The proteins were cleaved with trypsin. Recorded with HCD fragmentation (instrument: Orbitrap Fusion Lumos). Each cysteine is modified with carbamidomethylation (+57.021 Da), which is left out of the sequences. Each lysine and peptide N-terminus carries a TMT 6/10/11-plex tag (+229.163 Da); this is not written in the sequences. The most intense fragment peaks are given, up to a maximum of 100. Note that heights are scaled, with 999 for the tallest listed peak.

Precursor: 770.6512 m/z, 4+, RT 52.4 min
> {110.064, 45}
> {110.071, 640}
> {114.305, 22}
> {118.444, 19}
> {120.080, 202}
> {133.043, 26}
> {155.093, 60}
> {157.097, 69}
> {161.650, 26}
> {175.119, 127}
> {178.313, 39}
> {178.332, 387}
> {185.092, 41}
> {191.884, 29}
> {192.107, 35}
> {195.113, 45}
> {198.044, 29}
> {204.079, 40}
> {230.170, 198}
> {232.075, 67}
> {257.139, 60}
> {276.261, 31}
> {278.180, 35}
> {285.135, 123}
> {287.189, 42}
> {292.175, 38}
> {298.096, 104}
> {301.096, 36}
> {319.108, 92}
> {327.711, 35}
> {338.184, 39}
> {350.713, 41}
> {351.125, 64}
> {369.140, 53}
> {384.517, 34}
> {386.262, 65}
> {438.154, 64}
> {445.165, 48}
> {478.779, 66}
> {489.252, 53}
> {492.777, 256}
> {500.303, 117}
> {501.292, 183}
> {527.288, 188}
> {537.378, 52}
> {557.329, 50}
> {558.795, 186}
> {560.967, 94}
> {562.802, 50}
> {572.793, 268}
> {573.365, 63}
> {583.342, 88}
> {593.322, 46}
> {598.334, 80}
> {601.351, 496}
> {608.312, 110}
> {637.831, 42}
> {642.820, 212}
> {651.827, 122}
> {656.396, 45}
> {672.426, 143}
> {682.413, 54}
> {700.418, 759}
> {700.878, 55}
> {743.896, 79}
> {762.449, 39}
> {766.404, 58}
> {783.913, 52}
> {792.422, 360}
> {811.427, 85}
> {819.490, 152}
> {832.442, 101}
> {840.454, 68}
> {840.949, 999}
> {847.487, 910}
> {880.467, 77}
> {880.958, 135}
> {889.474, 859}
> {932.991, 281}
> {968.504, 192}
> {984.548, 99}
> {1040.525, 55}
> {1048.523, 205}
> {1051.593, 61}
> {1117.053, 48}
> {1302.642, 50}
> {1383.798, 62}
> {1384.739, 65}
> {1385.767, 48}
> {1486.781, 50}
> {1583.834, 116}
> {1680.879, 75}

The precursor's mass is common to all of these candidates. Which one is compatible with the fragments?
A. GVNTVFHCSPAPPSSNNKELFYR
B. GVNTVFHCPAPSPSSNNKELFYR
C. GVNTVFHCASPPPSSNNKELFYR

Selected: C, GVNTVFHCASPPPSSNNKELFYR. Matched b and y ions by option: 22 for A, 19 for B and 28 for C.

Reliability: 99%
Fragment ions:
840.95	y12^2
847.49	b6
889.47	y13^2
700.42	b5
110.07	immonium H
601.35	b4
792.42	y11^2
932.99	y14^2
572.79	b8^2
492.78	b7^2
642.82	b10-H2O^2
1048.52	y16^2
120.08	immonium F
230.17	cleaved tag
968.50	y15^2
819.49	a6
672.43	a5
880.96	y13-NH3^2
175.12	y1
285.14	internal FH
651.83	b10^2
500.30	b3
1583.83	y11
608.31	b9^2
298.10	internal HC
832.44	y12-NH3^2
984.55	b7
560.97	y12^3
319.11	internal CAS
583.34	b4-H2O
598.33	y4
743.90	y10^2
880.47	y13-H2O^2
1680.88	y12
157.10	internal SP-CO
232.08	internal CA
386.26	b2
257.14	internal FH-CO
682.41	b5-H2O
783.91	y11-NH3^2
1486.78	y10
1302.64	b10
1117.05	y17^2
445.17	internal FHC
593.32	y13^3
195.11	internal PP
287.19	b1
185.09	internal SP
204.08	internal CA-CO
338.18	y2
301.10	internal CAS-H2O
133.04	immonium C(cam)